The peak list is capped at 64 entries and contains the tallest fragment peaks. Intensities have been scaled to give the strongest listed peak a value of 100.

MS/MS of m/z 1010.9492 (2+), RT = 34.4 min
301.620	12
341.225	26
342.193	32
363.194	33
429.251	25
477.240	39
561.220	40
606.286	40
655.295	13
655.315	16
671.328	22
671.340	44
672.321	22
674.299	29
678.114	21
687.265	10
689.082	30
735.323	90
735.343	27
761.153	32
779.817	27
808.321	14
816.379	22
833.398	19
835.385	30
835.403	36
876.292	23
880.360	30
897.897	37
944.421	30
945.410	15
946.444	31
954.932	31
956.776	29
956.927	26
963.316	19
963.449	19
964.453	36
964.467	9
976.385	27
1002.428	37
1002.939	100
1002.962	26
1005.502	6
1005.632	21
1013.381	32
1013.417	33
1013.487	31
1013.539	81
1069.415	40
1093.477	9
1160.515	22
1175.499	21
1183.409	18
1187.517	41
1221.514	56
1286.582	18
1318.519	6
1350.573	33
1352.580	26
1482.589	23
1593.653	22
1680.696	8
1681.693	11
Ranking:
1) NIISNEEEEEVEENSTR, high
Mods: none
Chemical formula: C80H129N23O38
Calculated mass: 2019.8869 Da
Precursor error: -1.5 ppm
Cleavages seen: 10 of 16
Source protein: General vesicular transport factor p115 (USO1, O60763)
Position in protein: 88-104
Species: Homo sapiens
Order taken from the database: N1-I3, N5-E6, S15-R17
Labelled peaks: 363.194 [y3], 477.240 [y4], 606.286 [y5], 735.323 [y6], 963.449 [y8], 1221.514 [y10], 1350.573 [y11], 1593.653 [y13], 1680.696 [y14], 341.225 [b3], 671.340 [b6], 1187.517 [b10], 1286.582 [b11], 816.379 [y7-H2O], 945.410 [y8-H2O], 1002.428 [p-NH3++], 1681.693 [y14 13C]

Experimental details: Origin (species): Homo sapiens. Recorded for this sample: material: esophagogastric junction tissue. Enzyme: trypsin. Instrument = autoflex.